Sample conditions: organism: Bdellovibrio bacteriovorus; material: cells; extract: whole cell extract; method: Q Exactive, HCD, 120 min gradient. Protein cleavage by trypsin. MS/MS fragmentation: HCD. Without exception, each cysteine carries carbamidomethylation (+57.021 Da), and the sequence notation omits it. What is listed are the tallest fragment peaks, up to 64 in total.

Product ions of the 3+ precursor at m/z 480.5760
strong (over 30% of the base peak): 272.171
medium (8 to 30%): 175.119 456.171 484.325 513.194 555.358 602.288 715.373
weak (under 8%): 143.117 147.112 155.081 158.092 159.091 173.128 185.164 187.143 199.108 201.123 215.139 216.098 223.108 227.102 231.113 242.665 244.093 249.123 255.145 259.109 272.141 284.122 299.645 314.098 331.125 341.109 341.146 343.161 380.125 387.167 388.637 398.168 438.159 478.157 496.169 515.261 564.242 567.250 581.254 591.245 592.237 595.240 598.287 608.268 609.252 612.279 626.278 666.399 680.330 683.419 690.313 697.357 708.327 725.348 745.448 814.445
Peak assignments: y2 (272.171); y5 (602.288); y6 (715.373); b5 (513.194); y1 (175.119); int(PEND) (456.171); b6-NH3 (609.252); b3 (284.122); b6 (626.278); int(PEN) (341.146); y2-NH3 (255.145); b7 (725.348); b5-NH3 (496.169); int(PE) (227.102); int(LS-CO) (173.128); a6 (598.287); y4-H2O 2+ (249.123); b2 (155.081); b7-NH3 (708.327); y6-H2O (697.357); int(LS) (201.123); y4 (515.261); int(SQD) (331.125); y7 (814.445); int(SQ) (216.098); int(NDI) (343.161); b6-H2O (608.268); b4 (398.168); int(PE-CO) (199.108); int(EN) (244.093); y1-NH3 (158.092)
Top hit: GPENDIVLSQDPR, confident
Calculated monoisotopic mass: 1438.7052 Da
Mass error: +0.7 ppm
From protein: FHA domain-containing protein (B9G79_15960, A0A1Z3NBY9)
Order taken from the database: G1-P2, Q10-D11